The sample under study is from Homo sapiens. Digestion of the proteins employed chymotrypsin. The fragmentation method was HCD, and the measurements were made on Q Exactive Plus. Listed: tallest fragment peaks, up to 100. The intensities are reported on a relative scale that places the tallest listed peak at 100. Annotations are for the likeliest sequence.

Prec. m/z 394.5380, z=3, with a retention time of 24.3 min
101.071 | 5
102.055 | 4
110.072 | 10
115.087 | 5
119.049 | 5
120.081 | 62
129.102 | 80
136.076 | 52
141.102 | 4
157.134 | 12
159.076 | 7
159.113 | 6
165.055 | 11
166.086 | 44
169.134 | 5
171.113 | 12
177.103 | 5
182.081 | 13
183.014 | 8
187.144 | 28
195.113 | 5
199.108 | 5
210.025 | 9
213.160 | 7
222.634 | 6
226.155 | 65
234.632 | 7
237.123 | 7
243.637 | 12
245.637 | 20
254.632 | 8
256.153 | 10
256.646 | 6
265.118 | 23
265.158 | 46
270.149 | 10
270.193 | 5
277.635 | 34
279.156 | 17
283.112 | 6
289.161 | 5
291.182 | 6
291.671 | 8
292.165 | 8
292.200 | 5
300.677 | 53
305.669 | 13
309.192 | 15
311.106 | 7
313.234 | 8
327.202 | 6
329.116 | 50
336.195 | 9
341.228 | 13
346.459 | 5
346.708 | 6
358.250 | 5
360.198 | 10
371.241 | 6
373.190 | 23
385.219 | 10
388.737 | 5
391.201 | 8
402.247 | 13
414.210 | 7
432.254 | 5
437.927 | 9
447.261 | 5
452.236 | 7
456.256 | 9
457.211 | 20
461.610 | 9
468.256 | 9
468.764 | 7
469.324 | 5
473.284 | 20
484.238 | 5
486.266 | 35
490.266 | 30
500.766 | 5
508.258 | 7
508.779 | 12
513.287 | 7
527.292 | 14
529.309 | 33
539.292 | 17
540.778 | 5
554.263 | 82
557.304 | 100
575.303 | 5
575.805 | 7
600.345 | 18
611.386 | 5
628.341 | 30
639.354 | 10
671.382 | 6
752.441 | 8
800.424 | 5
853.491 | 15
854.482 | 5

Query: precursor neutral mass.
1180.592 Da, obtained as 3 × (m/z − 1.00728).

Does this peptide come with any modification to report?
Yes, the peptide bears oxidation on M9.

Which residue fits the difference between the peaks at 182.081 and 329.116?
The residue matching the gap of 147.035 is methionine (M) with oxidation, residue mass 147.035.

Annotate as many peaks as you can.
mz,ion
136.08,immonium Y
182.08,y1
187.14,a2
234.63,b4-H2O++
243.64,b4++
245.64,y4-CH4SO++
265.12,y2-CH4SO
270.15,b5-H2O++
277.64,y4++
279.16,b5++
305.67,b6-H2O++
311.11,y2-H2O
329.12,y2
371.24,b3
373.19,int(PKM[Oxidation])
385.22,int(LRD)
414.21,int(RDAA)
452.24,y8-CH4SO++
456.26,int(LRDA)
457.21,y3
468.26,b4-H2O
484.24,y8++
486.27,b4
490.27,y4-CH4SO
500.77,b9++
508.78,y9-CH4SO++
529.31,a5
539.29,b5-H2O
540.78,y9++
554.26,y4
557.30,b5
600.35,a6
628.34,b6
853.49,b8

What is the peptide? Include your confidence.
{"TLRDAAPKM[Oxidation]Y": 0.99}